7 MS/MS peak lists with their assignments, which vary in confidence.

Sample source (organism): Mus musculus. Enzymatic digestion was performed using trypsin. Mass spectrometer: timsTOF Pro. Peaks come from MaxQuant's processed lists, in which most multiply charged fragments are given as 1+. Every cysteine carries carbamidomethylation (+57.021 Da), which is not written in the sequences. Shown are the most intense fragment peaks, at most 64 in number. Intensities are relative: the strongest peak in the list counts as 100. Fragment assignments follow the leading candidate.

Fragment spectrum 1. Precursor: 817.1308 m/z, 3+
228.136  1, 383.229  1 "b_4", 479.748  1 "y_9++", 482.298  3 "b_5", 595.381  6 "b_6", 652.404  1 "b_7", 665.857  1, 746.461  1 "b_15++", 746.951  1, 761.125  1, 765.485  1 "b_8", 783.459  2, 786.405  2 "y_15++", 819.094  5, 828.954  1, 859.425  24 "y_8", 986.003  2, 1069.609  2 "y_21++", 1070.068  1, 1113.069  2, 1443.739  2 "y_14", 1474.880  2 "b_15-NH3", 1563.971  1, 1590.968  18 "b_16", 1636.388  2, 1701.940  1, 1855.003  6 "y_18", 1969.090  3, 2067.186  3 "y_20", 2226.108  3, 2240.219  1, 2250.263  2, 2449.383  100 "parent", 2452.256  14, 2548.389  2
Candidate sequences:
1) PTLAVIGLIKPLGSMVPTGETQAR, 0.90
Modified residues: none
Precursor mass error: -2.8 ppm
Matched intensity: 79%
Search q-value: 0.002
Protein's organism: Mus musculus
Residues the ladder does not order: P1-L3, P11-M15, P17-R24

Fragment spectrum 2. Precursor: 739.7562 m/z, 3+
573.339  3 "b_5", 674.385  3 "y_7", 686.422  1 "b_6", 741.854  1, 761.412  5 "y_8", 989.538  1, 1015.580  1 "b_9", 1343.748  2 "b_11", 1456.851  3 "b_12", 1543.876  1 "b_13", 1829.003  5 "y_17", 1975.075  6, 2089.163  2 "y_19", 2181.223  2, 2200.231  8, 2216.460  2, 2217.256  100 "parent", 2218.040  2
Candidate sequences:
1) KLFPSLLDTK[+86.0368]NLSTGSGKPK, 0.40

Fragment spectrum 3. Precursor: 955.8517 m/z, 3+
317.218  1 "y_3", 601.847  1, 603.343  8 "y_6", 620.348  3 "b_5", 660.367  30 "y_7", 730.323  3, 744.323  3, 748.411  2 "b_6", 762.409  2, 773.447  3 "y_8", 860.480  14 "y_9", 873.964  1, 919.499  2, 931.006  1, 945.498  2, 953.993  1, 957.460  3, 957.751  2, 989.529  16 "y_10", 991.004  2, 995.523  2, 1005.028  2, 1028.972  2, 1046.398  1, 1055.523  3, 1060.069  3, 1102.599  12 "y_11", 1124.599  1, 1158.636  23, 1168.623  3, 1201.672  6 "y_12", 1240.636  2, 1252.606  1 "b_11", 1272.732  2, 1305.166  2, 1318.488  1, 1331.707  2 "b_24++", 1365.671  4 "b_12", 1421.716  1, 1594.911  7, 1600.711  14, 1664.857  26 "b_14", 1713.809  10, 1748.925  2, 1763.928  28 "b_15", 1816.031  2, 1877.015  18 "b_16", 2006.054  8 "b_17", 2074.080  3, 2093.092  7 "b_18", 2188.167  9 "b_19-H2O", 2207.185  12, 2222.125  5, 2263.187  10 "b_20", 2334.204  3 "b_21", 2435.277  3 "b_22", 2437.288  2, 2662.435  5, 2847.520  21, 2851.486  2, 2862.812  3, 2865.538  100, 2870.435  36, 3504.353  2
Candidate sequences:
1) QHLQIQSSQSDLGK[+114.0429]VIESLGATNLGK, 0.90
Modified residues: a diglycine remnant of ubiquitin on K14
Precursor mass error: +11.9 ppm
Matched intensity: 42%
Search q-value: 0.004
Protein's organism: Mus musculus
Residues the ladder does not order: Q1-I5, S7-D11, G13-K14, G25-K26

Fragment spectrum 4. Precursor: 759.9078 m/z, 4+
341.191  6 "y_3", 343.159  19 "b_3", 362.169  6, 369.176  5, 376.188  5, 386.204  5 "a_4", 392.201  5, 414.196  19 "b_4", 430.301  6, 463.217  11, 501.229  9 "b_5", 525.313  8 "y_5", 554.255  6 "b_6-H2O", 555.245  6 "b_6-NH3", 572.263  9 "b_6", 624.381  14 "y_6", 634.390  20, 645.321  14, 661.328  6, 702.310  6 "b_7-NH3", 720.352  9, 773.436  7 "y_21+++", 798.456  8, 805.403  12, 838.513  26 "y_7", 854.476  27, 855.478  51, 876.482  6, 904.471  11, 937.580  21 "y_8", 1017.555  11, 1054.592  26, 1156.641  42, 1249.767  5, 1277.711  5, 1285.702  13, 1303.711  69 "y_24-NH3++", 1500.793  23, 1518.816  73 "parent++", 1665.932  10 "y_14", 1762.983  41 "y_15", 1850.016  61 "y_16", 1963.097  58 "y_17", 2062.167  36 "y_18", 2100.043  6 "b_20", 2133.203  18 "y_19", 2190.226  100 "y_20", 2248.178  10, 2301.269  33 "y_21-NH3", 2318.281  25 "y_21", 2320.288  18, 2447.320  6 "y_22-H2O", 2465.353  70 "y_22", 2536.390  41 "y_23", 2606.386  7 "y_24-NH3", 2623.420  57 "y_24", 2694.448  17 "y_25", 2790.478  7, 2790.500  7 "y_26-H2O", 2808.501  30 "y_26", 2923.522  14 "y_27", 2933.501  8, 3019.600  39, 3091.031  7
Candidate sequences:
1) LDNASAFQGAVISPHYDSLLVK[+86.0368]VIAHGK, 0.90
Modified residues: hydroxyisobutyrylation on K22
Precursor mass error: -1.9 ppm
Matched intensity: 69%
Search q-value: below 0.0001
Residues the ladder does not order: H15-L20, I24-A25, H26-K28

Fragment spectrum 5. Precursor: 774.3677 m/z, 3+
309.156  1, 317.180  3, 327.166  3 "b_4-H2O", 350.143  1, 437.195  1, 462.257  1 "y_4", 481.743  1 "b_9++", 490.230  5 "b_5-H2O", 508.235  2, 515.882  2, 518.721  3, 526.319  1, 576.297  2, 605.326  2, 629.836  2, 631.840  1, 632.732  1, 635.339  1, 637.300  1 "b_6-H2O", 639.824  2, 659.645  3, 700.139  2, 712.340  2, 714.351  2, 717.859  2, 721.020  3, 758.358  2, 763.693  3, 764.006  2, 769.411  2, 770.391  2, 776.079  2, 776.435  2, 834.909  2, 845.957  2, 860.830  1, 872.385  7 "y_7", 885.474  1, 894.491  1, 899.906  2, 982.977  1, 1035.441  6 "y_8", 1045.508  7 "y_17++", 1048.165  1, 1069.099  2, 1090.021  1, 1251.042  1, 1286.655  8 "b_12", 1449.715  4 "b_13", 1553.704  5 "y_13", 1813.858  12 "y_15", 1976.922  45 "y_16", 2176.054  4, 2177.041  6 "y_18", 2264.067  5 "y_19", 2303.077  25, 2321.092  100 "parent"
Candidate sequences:
1) GSSLYFIHGPNLYCYSSIDK, 0.99
Modified residues: only the fixed ones
Precursor mass error: -0.9 ppm
Matched intensity: 69%
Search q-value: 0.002
Protein's organism: Mus musculus
Termini: one end was not made by the enzyme
Residues the ladder does not order: F6-I7, H8-G9, P10-L12, C14-S16, S17-K20

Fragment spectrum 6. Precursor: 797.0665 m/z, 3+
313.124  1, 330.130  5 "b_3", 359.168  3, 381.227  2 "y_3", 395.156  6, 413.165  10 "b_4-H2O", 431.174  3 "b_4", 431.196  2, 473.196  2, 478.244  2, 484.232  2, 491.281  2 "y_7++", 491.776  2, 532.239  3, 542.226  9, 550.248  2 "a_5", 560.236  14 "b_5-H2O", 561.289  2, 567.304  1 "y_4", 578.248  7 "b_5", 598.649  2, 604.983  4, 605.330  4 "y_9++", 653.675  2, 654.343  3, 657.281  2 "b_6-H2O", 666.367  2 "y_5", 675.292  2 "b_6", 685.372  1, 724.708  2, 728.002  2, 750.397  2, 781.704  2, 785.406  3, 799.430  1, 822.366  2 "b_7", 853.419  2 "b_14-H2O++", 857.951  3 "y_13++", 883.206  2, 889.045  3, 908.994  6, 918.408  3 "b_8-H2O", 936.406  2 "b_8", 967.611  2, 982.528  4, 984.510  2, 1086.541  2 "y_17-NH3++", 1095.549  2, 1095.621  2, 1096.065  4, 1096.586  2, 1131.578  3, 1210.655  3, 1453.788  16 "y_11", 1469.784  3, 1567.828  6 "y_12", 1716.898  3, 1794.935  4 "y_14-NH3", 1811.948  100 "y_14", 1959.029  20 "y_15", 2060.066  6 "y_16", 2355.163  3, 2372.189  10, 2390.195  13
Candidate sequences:
1) EAETFPFNPFDLTK[+86.0368]VWPHK, 0.85
Modified residues: hydroxyisobutyrylation on K14
Precursor mass error: -0.6 ppm
Matched intensity: 65%
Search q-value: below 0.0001
Protein's organism: Mus musculus
Residues the ladder does not order: E1-E3, P9-F10, D11-L12, T13-K14, P17-K19

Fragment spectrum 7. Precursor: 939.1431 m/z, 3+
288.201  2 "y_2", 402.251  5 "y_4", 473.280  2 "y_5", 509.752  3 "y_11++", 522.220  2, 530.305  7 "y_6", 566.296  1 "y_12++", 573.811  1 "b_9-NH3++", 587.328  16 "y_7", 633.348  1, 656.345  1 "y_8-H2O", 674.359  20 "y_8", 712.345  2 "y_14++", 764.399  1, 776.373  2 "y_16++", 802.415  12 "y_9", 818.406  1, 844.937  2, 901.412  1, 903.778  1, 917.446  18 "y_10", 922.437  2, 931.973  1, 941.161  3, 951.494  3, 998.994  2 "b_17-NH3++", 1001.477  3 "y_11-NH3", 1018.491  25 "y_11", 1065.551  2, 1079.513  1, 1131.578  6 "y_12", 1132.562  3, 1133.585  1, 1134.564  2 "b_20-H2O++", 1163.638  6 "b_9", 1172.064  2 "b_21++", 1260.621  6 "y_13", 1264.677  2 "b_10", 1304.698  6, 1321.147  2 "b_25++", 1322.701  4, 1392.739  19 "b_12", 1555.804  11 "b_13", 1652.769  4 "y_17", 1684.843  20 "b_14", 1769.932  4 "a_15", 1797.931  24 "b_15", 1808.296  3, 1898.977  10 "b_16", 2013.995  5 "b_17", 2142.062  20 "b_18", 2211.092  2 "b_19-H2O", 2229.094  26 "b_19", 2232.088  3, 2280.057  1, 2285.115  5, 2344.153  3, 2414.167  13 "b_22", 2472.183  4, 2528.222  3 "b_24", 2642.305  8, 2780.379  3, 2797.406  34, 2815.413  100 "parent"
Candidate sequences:
1) EEIHK[+86.0368]DLLVTGAYEITDQSGGAGGLR, 0.90
Modified residues: hydroxyisobutyrylation on K5
Precursor mass error: +1.4 ppm
Matched intensity: 80%
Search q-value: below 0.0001
Residues the ladder does not order: E1-V9, G11-A12